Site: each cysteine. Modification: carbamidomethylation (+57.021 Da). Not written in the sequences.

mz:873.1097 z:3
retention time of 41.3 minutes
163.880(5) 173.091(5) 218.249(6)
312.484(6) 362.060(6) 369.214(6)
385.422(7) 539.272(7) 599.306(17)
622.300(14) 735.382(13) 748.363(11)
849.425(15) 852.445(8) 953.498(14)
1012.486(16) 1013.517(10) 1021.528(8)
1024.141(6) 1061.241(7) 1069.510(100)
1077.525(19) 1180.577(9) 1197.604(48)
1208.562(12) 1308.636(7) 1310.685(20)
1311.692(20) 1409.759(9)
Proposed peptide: KSNM(ox)VTALTDMVIKGYNIASTGMR
Conf.: 0.90
Modifications: oxidation on M4 | Precursor mass error: -0.0 ppm | Backbone bonds with an ion: 11 of 23 | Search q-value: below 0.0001 | Protein match: Chitinase ChiA (chiA, A5FB63) | Precursor neutral mass: 2616.307 Da | Order not fixed by the main ion series: K1-V5, T6-A7, L8-D10, A19-R24
Marked peaks: 622.300 y6 | 735.382 y7 | 849.425 y8 | 1012.486 y9 | 1069.510 y10 | 1197.604 y11 | 599.306 y11^2+ | 1310.685 y12 | 1409.759 y13 | 1021.528 y19^2+ | 748.363 b7 | 1077.525 b10 | 539.272 b10^2+ | 1208.562 b11 | 1180.577 y11-NH3 | 173.091 internal TA | 1311.692 y12 M+1

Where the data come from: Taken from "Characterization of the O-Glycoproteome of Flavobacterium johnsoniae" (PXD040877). The sample comes from Flavobacterium johnsoniae UW101. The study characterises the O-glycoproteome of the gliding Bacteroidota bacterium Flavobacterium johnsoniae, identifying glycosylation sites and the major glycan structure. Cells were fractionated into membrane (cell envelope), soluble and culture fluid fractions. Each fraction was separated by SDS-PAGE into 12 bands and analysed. Recorded for this sample: strain: UW101; extract: SDS-PAGE gel bands, trypsin digest. Digestion was done with trypsin. Run on Orbitrap Fusion Lumos.